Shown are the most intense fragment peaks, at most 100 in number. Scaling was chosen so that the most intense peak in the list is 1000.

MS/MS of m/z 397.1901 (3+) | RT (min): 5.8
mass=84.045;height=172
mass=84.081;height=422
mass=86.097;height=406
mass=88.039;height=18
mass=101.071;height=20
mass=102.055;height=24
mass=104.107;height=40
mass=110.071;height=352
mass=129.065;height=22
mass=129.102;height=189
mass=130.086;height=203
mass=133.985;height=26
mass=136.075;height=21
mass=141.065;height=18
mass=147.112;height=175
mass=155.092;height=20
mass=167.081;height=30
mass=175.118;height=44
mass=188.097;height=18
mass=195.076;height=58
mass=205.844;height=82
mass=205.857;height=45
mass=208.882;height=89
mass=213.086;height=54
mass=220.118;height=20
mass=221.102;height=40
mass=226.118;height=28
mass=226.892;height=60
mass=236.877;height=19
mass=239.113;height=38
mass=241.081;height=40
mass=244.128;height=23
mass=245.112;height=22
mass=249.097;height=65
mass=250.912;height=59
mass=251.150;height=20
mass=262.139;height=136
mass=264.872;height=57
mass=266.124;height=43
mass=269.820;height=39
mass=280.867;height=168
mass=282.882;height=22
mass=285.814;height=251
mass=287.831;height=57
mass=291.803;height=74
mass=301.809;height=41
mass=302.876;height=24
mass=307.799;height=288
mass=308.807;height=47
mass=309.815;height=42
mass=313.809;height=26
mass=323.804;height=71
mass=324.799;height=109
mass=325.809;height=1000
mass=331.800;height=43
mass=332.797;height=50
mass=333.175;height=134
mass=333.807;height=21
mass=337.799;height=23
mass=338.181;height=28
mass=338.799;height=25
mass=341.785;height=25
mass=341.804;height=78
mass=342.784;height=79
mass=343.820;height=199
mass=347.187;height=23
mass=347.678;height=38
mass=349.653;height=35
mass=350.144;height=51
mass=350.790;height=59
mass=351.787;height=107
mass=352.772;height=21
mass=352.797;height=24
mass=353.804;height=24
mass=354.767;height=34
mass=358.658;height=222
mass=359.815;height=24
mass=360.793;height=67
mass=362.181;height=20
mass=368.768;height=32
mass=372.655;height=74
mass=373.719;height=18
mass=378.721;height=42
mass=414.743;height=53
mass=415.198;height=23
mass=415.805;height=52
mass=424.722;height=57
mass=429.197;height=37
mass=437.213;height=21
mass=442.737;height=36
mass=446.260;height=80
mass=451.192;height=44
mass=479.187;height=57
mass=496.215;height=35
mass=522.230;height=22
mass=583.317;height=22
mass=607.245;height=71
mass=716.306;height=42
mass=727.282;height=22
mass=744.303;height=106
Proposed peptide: [Gln->pyro-Glu]-QETHQHLADK
Posterior probability: 99%
Other possibilities: nothing close
Explained intensity: 40% | Cleavages seen: 8 of 9 | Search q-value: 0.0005 | Species: Mus musculus | Precursor neutral mass: 1188.548 Da
Matched peaks: 147.112 = y1; 262.139 = y2; 333.175 = y3; 446.260 = y4; 583.317 = y5; 424.722 = y7(2+); 241.081 = b2; 479.187 = b4; 607.245 = b5; 744.303 = b6; 372.655 = b6(2+); 429.197 = b7(2+); 522.230 = b9(2+); 129.102 = y1-H2O; 130.086 = y1-NH3; 244.128 = y2-H2O; 245.112 = y2-NH3; 347.187 = y6-H2O(2+); 347.678 = y6-NH3(2+); 727.282 = b6-NH3; 84.045 = a1; 213.086 = a2; 451.192 = a4; 716.306 = a6; 437.213 = int(HLAD); 496.215 = int(ETHQ); 84.081 = imm. K-NH3; 86.097 = imm. L/I; 88.039 = imm. D; 101.071 = imm. Q; 102.055 = imm. E; 110.071 = imm. H

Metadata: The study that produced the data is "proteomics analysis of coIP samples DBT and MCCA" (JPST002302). Source organism: Mus musculus. Sample conditions: genotype: wild type; treatment: anti-DBT antibody pull-down. The digest was prepared with trypsin. Fragment spectra were generated by HCD and measured on Q Exactive.